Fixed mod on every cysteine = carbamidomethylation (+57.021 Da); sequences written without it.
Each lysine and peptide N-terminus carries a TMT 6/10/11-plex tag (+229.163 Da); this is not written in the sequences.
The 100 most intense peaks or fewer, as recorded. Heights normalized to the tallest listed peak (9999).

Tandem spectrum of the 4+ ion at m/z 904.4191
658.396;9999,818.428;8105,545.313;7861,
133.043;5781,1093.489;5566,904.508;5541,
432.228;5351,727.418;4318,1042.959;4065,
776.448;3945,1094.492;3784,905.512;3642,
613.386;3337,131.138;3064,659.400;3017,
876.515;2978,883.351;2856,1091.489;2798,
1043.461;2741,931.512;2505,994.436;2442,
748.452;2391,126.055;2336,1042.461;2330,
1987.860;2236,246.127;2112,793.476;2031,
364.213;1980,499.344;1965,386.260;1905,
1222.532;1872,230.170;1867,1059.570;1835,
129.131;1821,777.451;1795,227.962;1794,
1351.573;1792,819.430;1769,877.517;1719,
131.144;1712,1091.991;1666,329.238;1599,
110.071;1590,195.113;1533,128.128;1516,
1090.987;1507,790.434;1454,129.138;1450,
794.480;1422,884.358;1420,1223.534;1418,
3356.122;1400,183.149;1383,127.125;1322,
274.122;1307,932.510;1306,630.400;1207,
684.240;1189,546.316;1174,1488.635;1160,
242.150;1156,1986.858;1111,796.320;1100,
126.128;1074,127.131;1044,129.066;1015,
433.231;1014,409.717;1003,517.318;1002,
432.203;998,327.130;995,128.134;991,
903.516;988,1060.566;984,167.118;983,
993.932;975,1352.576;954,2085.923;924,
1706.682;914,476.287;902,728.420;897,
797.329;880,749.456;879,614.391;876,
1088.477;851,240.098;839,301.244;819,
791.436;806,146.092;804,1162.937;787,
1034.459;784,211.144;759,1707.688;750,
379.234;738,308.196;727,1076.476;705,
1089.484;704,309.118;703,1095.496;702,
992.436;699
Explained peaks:
110.071: imm. H
126.128: reporter
127.125: reporter
127.131: reporter
128.128: reporter
128.134: reporter
129.131: reporter
129.138: reporter
131.138: reporter
131.144: reporter
133.043: imm. C(cam)
230.170: whole tag
242.150: int IAG
308.196: int PPI
379.234: int PPIA
432.203: y3
432.228: b2
433.231: b2 M+1
476.287: int PPPIA
517.318: a3
545.313: b3
546.316: b3 M+1
630.400: a4
658.396: b4
659.400: b4 M+1
790.434: a5
791.436: a5 M+1
796.320: y6
797.329: y6 M+1
818.428: b5
819.430: b5 M+1
883.351: y7
884.358: y7 M+1
903.516: a6
931.512: b6
932.510: b6 M+1
993.932: y17 2+
1042.461: y18 2+
1042.959: y18 2+ M+1
1043.461: y18 2+ M+2
1059.570: b7
1060.566: b7 M+1
1090.987: y19 2+
1091.489: y19 2+ M+1
1091.991: y19 2+ M+2
1093.489: y9
1094.492: y9 M+1
1095.496: y9 M+2
1222.532: y10
1223.534: y10 M+1
1351.573: y11
1352.576: y11 M+1
1488.635: y12
1986.858: y17
1987.860: y17 M+1
Matches: {"SDIICLQQSCPPPIAGCHEEPISGFCCPR": "near certain, 99%"}
Modified residues: only the fixed ones; Chemical formula: C149[13C]4H241N42[15N]O48S5; Calculated monoisotopic mass: 3613.6447 Da; Precursor mass error: +0.7 ppm; Share of listed intensity explained: 62%; Bond coverage: 16 of 28; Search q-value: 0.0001; Protein match: Tenectin isoform 1 (tnc, D0UGE6); Position in protein: 2692-2720; Observed mass: 3613.647 Da

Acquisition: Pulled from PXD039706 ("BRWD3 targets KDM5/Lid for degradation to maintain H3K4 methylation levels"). The analysed material came from Drosophila melanogaster. Recorded for this sample: material: embryos; time: 18-24 h after egg laying; extract: anti-HA immunoprecipitation; mixed conditions: BRWD3-HA IP and Oregon-R control IP, 3 replicates each. Proteins were proteolysed with trypsin. Fragmentation by HCD; spectra measured on Orbitrap Fusion.